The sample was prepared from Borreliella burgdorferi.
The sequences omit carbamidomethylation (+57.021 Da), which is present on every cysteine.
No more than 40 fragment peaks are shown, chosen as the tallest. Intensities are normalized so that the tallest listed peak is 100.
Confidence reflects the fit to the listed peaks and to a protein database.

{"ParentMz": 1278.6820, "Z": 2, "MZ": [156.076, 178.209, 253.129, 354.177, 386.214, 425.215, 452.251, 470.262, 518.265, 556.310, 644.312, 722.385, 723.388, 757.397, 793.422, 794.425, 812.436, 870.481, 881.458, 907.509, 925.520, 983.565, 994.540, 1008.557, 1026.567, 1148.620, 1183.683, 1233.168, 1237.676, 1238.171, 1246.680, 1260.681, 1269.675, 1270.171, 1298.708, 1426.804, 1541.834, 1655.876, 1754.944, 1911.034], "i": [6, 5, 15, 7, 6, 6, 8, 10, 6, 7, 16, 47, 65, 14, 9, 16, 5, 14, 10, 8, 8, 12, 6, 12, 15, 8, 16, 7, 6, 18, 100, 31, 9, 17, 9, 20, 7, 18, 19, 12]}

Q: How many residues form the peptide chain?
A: Peptide length = 23 residues.

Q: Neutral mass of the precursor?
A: 2555.349 Da [(m/z − 1.00728) × 2].

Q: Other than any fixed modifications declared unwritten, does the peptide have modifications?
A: Yes, this peptide carries oxidation on M1.

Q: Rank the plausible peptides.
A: M(ox)LKEQGVVNDKDTVIIISGNPNR
ID confidence: 99%

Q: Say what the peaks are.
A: 386.21 -> y3; 518.27 -> b4; 644.31 -> y6; 757.40 -> y7; 870.48 -> y8; 983.57 -> y9; 1148.62 -> y21++; 1183.68 -> y11; 1246.68 -> precursor-CH4SO++; 1269.68 -> precursor-H2O++; 1270.17 -> precursor-NH3++; 1298.71 -> y12; 1426.80 -> y13; 1541.83 -> y14; 1655.88 -> y15; 1754.94 -> y16; 1911.03 -> y18

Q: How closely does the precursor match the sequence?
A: The theoretical m/z is 1278.6761, which gives an error of +4.6 ppm.

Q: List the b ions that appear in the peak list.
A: b4.

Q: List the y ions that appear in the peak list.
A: y3, y6, y7, y8, y9, y11, y12, y13, y14, y15, y16, y18 and y21.